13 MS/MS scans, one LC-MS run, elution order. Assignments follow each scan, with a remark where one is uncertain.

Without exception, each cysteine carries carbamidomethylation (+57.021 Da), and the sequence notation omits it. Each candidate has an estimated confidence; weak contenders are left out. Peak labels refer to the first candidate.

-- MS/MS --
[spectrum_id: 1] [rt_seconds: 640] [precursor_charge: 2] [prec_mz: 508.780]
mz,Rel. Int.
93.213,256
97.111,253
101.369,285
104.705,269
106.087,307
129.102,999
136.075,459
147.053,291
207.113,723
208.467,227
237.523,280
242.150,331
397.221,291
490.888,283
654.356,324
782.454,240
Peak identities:
y(3) +HQL 397.221
y(5) +EK 654.356
y(6) +K 782.454
y(2)-18 242.150
a(2) 207.113
immonium Y 136.075
Interpretation: AYKEKHQL [0.90]
Bond coverage: 3 of 7
From protein: Glycerol dehydrogenase (gldA, A0ABM5LTC0)
Species: Bacillus atrophaeus
Observed mass: 1015.545 Da

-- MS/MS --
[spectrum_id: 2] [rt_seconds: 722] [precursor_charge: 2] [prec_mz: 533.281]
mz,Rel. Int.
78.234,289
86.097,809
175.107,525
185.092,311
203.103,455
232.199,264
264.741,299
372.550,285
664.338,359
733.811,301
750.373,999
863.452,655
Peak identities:
y(7) 750.373
y(8) +L 863.452
b(2) +TT 203.103
b(2)-18 185.092
a(2) 175.107
immonium L/I 86.097
Interpretation: TTLSASSDRK [0.60]
Observed mass: 1064.547 Da

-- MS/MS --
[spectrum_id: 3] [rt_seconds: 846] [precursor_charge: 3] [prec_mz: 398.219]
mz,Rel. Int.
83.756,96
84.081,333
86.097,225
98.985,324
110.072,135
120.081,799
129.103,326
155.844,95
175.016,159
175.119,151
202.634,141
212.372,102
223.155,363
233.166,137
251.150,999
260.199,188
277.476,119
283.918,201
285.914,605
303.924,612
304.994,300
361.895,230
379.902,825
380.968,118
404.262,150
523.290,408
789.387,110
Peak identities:
y(1) +R 175.119
y(3) +TK 404.262
y(3)^2 202.634
y(8)^2 523.290
b(6) 789.387
a(2) 233.166
immonium K-17 84.081
immonium L/I 86.097
immonium F 120.081
Interpretation: FLRNEETKR [0.90]
Bond coverage: 3 of 8
From protein: DUF445 family protein (BATR1942_02515, A0ABM5LUG1)
Species: Bacillus atrophaeus
Observed mass: 1191.635 Da

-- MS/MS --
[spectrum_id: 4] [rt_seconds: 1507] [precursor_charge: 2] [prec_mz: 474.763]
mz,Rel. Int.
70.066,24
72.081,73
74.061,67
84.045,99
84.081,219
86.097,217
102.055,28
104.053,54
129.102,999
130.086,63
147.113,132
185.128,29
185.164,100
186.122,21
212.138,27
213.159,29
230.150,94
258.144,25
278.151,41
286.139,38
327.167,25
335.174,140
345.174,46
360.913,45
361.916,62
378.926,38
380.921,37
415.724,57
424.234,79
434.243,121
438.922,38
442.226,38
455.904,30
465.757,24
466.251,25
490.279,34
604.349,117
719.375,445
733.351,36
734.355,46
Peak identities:
y(1) +K 147.113
y(2) +M 278.151
y(3) +G 335.174
y(4) +V 434.243
y(6) +GI 604.349
y(7) +D 719.375
y(8)^2 +K 424.234
b(2) +TK 230.150
b(3) +D 345.174
b(5)^2 +GI 258.144
y(1)-18 129.102
y(1)-17 130.086
y(8)-17^2 415.724
b(2)-18 212.138
b(3)-18 327.167
a(1) 74.061
prec-18^2 465.757
prec-17^2 466.251
IV-28 internal 185.164
IV internal 213.159
DGI internal 286.139
immonium V 72.081
immonium K-17 84.081
immonium L/I 86.097
immonium M 104.053
Interpretation: TKDGIVGMK [0.99]
Bond coverage: 7 of 8
From protein: Probable cytosol aminopeptidase (pepA, A0ABN3ZFQ5)
Species: Bacillus atrophaeus
Observed mass: 947.511 Da

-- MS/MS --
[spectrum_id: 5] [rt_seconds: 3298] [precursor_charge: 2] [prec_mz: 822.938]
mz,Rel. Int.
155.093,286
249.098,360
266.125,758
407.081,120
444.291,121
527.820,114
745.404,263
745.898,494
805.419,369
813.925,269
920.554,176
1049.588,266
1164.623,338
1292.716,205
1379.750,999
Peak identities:
y(4) 444.291
y(8) 920.554
y(9) +E 1049.588
y(10) +D 1164.623
y(11) +K 1292.716
y(12) +S 1379.750
b(2) +HQ 266.125
y(13)-18^2 745.404
y(13)-17^2 745.898
b(2)-17 249.098
prec-18^2 813.925
Interpretation: HQSKDEYTVIVIGR [0.90]
Bond coverage: 6 of 13
From protein: ATP synthase gamma chain (atpG, A0ABN3ZGM3)
Species: Bacillus atrophaeus
Observed mass: 1643.861 Da

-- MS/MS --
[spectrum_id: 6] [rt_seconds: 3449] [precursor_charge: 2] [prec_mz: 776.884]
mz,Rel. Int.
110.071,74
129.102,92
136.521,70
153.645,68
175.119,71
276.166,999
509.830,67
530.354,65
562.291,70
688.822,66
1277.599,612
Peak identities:
y(1) +R 175.119
y(2) +T 276.166
b(5) 562.291
b(11) 1277.599
Interpretation: LETAFSEVREDTR [0.90]
Bond coverage: 3 of 12
From protein: 1-phosphofructokinase (BATR1942_04960, A0ABM5LVM1)
Species: Bacillus atrophaeus
Observed mass: 1551.753 Da

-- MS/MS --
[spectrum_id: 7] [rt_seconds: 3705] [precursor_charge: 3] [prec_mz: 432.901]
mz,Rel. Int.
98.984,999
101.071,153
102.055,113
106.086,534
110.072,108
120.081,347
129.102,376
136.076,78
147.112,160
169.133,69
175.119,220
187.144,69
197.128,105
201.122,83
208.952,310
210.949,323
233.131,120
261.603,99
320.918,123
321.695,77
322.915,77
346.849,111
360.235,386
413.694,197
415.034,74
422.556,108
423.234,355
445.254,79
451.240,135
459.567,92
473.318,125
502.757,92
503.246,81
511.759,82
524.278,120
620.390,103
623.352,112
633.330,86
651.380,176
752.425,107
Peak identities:
y(1) +K 147.112
y(8)^2 445.254
y(1)-18 129.102
b(2)-64 197.128
a(2) 233.131
immonium E 102.055
immonium F 120.081
Interpretation: M[+15.9949]LFSGEEVLKK [0.60]
Observed mass: 1295.681 Da

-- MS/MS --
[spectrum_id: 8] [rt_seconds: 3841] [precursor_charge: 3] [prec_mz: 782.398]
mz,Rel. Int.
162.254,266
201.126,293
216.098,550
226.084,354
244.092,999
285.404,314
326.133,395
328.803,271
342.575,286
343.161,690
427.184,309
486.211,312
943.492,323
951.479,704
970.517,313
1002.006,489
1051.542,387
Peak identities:
y(16)^2 951.479
y(17)^2 +T 1002.006
y(18)^2 +V 1051.542
b(2) +NE 244.092
b(3) +V 343.161
b(2)-18 226.084
b(3)-17 326.133
b(4)-17 427.184
a(2) 216.098
Interpretation: NEVTPLIESIDQHDHENVKK [0.60]
Observed mass: 2344.172 Da

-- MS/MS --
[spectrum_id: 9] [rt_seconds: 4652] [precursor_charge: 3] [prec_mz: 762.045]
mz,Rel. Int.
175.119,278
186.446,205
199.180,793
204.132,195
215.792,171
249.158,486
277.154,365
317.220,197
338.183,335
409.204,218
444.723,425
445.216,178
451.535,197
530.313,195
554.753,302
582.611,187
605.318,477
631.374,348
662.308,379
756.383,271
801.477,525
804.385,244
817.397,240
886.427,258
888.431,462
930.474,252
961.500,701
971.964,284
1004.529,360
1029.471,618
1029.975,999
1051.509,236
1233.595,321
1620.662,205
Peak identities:
y(1) +R 175.119
y(5) 631.374
y(7) +GL 801.477
y(8) +C 961.500
b(5) 605.318
b(7) +PD 817.397
b(7)^2 409.204
b(8) +A 888.431
b(8)^2 444.723
b(9) +Y 1051.509
b(10)^2 +G 554.753
b(12)^2 +SQ 662.308
Interpretation: HVRPDPDAYGSQCGLTEILR [0.90]
Bond coverage: 9 of 19
From protein: Oligoribonuclease (NanoRNAse), 3',5'-bisphosphate nucleotidase (BATR1942_12420, A0ABM5M057)
Species: Bacillus atrophaeus
Observed mass: 2283.113 Da

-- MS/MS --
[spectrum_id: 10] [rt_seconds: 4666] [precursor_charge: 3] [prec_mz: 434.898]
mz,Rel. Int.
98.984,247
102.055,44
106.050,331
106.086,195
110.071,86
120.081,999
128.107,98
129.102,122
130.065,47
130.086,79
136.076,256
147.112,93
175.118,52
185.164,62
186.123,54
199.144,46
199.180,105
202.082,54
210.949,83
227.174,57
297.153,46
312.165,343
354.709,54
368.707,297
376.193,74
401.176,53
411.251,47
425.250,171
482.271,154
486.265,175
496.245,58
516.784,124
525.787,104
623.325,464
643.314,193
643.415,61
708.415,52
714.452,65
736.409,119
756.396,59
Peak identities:
y(1) +S 106.050
b(3)^2 +RLT 186.123
b(4) +D 486.265
b(5) +H 623.325
b(5)^2 312.165
b(6) +I 736.409
b(6)^2 368.707
b(7)^2 +L 425.250
b(8)^2 +N 482.271
b(9)^2 +S 525.787
b(9)-18^2 516.784
a(6) 708.415
IL-28 internal 199.180
NS internal 202.082
IL internal 227.174
immonium H 110.071
immonium F 120.081
Interpretation: RLTDHILNSFS [0.99]
Bond coverage: 8 of 10
From protein: Nitroreductase (BATR1942_15900, A0ABN3ZDM7)
Species: Bacillus atrophaeus
Observed mass: 1301.672 Da

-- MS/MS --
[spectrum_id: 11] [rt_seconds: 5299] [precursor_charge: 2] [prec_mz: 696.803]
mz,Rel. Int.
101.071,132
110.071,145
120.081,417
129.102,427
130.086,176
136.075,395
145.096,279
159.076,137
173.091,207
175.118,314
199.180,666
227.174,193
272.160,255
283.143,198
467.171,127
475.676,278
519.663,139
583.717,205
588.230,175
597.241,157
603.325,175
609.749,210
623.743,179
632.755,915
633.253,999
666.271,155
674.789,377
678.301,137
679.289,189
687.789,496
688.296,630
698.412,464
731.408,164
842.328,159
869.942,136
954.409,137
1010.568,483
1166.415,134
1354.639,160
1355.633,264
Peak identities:
y(1)-18 129.102
y(1)-17 130.086
a(1) 101.071
prec-18^2 687.789
prec-17^2 688.296
immonium F 120.081
immonium Y 136.075
Interpretation: QM[+15.9949]SYDEFLESK [0.60]
Observed mass: 1391.591 Da

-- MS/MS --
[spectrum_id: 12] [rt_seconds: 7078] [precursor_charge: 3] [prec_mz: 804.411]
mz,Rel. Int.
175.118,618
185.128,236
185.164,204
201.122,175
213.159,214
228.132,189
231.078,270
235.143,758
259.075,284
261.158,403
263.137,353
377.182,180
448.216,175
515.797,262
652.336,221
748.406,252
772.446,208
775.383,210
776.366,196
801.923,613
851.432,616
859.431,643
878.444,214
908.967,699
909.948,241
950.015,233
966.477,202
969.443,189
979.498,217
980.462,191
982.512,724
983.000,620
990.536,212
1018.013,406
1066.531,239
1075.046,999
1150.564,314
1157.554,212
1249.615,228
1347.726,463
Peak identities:
y(1) +R 175.118
y(8)^2 515.797
y(11)^2 +GTD 652.336
y(13)^2 +IW 801.923
y(14)^2 +D 859.431
y(15)^2 +V 908.967
y(16)^2 +F 982.512
y(17)^2 +A 1018.013
y(18)^2 +N 1075.046
b(2) +VY 263.137
b(3) +N 377.182
b(4) +A 448.216
y(18)-17^2 1066.531
b(15)-18^2 909.948
a(2) 235.143
Interpretation: VYNAFVDIWGTDRLWATIDR [0.90]
Bond coverage: 9 of 19
From protein: Phytanoyl-CoA dioxygenase (BATR1942_20830, A0ABM5M4N1)
Species: Bacillus atrophaeus
Observed mass: 2410.211 Da

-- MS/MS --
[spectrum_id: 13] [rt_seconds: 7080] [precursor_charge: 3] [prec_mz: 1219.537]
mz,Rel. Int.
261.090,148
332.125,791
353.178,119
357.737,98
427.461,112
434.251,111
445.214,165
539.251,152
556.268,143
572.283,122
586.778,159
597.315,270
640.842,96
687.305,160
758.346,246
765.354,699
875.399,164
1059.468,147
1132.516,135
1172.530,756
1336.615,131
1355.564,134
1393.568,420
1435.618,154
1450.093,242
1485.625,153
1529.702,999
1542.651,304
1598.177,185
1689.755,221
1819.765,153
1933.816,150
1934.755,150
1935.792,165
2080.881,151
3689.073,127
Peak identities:
y(3) +MKR 434.251
y(4) +Y 597.315
y(6) +YD 875.399
y(9) +PAE 1172.530
y(9)^2 586.778
y(12) +PPY 1529.702
y(12)^2 765.354
y(13) +C 1689.755
y(15) +DE 1933.816
y(16) +F 2080.881
y(23)^2 1393.568
y(24)^2 +L 1450.093
y(25)^2 +A 1485.625
y(26)^2 +N 1542.651
b(3) +AME 332.125
b(4) +I 445.214
b(6) +QN 687.305
b(7) +A 758.346
y(27)-17^2 1598.177
ME internal 261.090
Interpretation: AMEIQNALGSDIMMAFDECPPYPAEYDYMKR [0.90]
Bond coverage: 14 of 30
From protein: Queuine tRNA-ribosyltransferase (tgt, A0ABM5LZK4)
Species: Bacillus atrophaeus
Observed mass: 3655.589 Da

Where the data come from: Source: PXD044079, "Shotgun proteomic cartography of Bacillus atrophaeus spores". Organism of origin: Bacillus atrophaeus ATCC 9372. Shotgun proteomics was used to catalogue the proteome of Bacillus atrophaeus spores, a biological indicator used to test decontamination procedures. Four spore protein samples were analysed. Sample conditions: strain: ATCC 9372; material: spores; extract: SDS-PAGE single band, trypsin digest. The digest was prepared with trypsin. Spectra were acquired on Q Exactive HF.